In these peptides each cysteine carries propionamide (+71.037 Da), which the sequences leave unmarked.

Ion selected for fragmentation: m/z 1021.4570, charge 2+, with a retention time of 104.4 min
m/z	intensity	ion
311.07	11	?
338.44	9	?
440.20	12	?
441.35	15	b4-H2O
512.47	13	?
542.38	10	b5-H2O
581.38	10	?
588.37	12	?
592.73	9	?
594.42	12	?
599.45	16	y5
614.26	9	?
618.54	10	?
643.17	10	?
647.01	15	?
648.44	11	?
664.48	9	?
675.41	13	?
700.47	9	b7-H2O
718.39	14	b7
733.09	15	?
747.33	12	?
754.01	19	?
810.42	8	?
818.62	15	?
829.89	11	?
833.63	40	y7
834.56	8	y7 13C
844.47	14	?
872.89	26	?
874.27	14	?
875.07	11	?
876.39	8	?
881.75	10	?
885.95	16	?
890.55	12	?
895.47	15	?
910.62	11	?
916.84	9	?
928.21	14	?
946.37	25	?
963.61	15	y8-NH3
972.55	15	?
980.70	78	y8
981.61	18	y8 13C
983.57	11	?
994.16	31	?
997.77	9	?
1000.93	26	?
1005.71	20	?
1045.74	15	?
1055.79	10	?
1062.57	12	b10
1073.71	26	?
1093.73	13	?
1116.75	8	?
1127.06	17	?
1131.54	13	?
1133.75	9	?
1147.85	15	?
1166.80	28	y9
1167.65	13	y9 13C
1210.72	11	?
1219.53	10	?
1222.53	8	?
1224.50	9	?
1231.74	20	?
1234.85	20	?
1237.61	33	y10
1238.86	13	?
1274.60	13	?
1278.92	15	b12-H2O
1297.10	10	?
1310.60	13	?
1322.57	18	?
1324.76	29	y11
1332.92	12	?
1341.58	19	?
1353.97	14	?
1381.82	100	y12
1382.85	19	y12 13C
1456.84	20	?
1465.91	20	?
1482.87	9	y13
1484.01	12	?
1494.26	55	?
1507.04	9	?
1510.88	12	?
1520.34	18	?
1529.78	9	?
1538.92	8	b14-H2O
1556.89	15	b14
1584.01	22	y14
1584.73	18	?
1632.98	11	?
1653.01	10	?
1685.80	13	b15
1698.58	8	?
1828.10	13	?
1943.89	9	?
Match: SEEITTGSAWFSFLESHN, 0.99
Chemical formula: C91H128N22O32; Bonds covered: 11 of 17; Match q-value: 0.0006; Protein match: Astrocytic phosphoprotein PEA-15 (PEA15, Q15121); Location: 36-53; Species: Homo sapiens; Cleavage: one end was not made by the enzyme; Stretches of unproven order: S1-I4, S12-F13, S16-N18

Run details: The sample material stems from Homo sapiens. The sample: material: neurons. Enzymatic digestion was performed using trypsin. Mass spectrometer: LTQ Orbitrap Velos. Fragmentation method: CID. Expect fragment mass errors of up to 0.5 m/z.